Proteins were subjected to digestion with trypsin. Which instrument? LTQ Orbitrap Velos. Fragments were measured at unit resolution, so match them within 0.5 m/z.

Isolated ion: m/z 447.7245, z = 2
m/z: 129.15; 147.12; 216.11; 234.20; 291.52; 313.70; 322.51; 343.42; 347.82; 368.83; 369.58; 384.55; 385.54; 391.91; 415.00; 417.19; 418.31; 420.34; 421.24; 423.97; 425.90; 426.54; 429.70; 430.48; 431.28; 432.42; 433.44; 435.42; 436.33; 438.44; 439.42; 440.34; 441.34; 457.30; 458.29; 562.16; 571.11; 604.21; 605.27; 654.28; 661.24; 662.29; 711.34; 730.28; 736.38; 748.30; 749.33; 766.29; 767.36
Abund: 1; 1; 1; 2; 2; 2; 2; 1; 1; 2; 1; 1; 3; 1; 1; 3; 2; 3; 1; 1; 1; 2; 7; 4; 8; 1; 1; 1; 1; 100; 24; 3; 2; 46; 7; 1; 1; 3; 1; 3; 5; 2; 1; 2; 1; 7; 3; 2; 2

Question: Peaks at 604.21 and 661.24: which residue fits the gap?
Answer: The spacing of 57.03 matches glycine (G), whose residue mass is 57.02.

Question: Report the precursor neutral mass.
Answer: Neutral mass = 2 × (m/z − 1.00728) = 893.434 Da.

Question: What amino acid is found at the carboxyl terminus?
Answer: K = lysine.

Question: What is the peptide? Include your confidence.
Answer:
- RANDFGSK (0.99)

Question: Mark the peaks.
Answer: 457.30 b4, 604.21 b5, 661.24 b6, 748.30 b7, 420.34 y4-H2O, 458.29 b4 isotope, 605.27 b5 isotope, 662.29 b6 isotope, 749.33 b7 isotope

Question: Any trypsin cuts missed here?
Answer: The peptide has 1, after R1.

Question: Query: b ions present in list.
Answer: b4, b5, b6 and b7.